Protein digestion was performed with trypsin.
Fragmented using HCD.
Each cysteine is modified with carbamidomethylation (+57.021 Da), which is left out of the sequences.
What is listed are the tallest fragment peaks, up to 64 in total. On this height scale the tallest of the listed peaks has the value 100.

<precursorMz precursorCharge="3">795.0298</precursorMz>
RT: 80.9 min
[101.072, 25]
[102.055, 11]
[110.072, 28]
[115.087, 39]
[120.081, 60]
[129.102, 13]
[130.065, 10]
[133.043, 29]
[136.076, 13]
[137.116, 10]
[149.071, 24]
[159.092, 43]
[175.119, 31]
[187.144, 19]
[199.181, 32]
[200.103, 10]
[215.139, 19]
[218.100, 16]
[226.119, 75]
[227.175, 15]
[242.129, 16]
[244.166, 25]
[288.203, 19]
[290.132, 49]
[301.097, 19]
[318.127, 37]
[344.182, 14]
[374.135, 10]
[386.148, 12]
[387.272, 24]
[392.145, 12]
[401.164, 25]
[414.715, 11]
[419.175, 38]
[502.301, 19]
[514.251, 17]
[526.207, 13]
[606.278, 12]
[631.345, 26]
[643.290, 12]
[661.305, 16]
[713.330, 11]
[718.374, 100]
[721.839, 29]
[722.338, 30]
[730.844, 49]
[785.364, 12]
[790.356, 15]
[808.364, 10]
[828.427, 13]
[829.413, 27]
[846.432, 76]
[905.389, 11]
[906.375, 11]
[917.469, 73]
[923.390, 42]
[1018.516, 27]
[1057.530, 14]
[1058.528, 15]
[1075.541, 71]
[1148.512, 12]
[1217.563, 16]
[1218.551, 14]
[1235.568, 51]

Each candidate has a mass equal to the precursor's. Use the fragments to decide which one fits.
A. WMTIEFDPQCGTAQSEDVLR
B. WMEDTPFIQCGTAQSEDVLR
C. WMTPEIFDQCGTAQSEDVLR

A: WMTIEFDPQCGTAQSEDVLR. b and y ions with a match: 18 for A, 13 for B and 14 for C.

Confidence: secure, 99%
Matched peaks:
101.072 → imm(Q)
102.055 → imm(E)
120.081 → imm(F)
133.043 → imm(C(cam))
159.092 → imm(W)
175.119 → y1
187.144 → int. TI-CO
200.103 → int. AQ
215.139 → int. TI
226.119 → int. PQ
288.203 → y2
290.132 → a2
318.127 → b2
344.182 → int. TIE
374.135 → int. EFD-H2O
386.148 → int. PQC
387.272 → y3
392.145 → int. EFD
401.164 → b3-H2O
414.715 → y7-H2O(2+)
419.175 → b3
502.301 → y4
514.251 → b4-H2O
631.345 → y5
643.290 → b5-H2O
661.305 → b5
718.374 → y6
721.839 → y13-H2O(2+)
722.338 → y13-H2O(2+)+i
730.844 → y13(2+)
790.356 → b6-H2O
808.364 → b6
828.427 → y7-H2O
829.413 → y7-NH3
846.432 → y7
905.389 → b7-H2O
917.469 → y8
923.390 → b7
1018.516 → y9
1057.530 → y10-H2O
1058.528 → y10-H2O+i
1075.541 → y10
1148.512 → b9
1217.563 → y11-H2O
1218.551 → y11-NH3
1235.568 → y11